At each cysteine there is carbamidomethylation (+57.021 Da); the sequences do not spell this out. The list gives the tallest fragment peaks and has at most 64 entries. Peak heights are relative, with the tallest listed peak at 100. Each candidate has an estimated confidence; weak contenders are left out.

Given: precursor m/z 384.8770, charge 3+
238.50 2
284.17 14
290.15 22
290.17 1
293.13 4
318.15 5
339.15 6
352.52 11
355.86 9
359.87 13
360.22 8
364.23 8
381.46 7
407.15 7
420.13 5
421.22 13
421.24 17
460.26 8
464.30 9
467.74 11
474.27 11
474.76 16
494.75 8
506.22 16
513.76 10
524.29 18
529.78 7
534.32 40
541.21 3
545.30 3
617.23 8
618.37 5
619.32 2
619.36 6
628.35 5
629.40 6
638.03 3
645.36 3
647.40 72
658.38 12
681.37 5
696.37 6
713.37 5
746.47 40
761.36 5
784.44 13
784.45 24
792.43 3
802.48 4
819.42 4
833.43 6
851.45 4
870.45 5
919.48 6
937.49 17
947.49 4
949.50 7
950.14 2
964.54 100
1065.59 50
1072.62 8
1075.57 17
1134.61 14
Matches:
  STW[+31.9898]VILHHK (90%)
Molecular formula: C53H81N15O14; Mass error: +0.4 ppm; Share of listed intensity explained: 56%; Bond coverage: 7 of 8; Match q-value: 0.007; Protein match: Cytochrome b5 (Cyb5a, P56395); Residues: 25-33; Organism: Mus musculus; Observed mass: 1151.609 Da
Fragment ions: 964.54 = y7, 647.40 = y5, 1065.59 = y8, 746.47 = y6, 534.32 = y4, 290.15 = internal W[+31.9898]V-28, 524.29 = y8-18^2, 421.24 = y3, 506.22 = b4, 284.17 = y2, 474.27 = y7-17^2, 355.86 = y8^3, 494.75 = b8-18^2, 407.15 = b3, 318.15 = internal W[+31.9898]V, 851.45 = b7-18, 619.32 = b5

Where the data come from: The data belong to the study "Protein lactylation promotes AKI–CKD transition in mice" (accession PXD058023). Source species: Mus musculus. Recorded for this sample: material: kidney. Cleavage enzyme: trypsin. Instrument = timsTOF Pro. Fragment m/z values are singly charged equivalents where a charge could be assigned, and as recorded otherwise.